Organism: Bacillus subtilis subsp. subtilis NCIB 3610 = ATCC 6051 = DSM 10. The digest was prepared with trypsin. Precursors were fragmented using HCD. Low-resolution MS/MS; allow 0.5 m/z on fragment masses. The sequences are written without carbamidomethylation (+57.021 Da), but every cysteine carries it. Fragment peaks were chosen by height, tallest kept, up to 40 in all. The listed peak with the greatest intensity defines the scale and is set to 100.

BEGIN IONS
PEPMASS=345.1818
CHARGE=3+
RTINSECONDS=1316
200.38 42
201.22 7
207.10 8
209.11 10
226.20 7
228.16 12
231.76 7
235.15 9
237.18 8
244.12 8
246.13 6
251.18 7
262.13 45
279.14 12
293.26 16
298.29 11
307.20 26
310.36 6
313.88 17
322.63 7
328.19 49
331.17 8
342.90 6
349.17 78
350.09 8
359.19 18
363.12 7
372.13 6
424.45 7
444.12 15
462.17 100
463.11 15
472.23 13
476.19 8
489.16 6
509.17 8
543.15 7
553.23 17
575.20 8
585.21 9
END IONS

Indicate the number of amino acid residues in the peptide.
The peptide has 9 residues.

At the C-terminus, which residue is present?
That is lysine (K).

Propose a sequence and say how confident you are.
SVYAHLTDK
ID confidence: very high

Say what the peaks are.
244.12: y2-H2O
262.13: y2
307.20: y5(2+)
342.90: y6(2+)
363.12: y3
424.45: y7(2+)
444.12: b8(2+)
476.19: y4

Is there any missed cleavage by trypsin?
No site was missed.

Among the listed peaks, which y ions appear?
y2, y3, y4, y5, y6 and y7.

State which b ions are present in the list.
b8.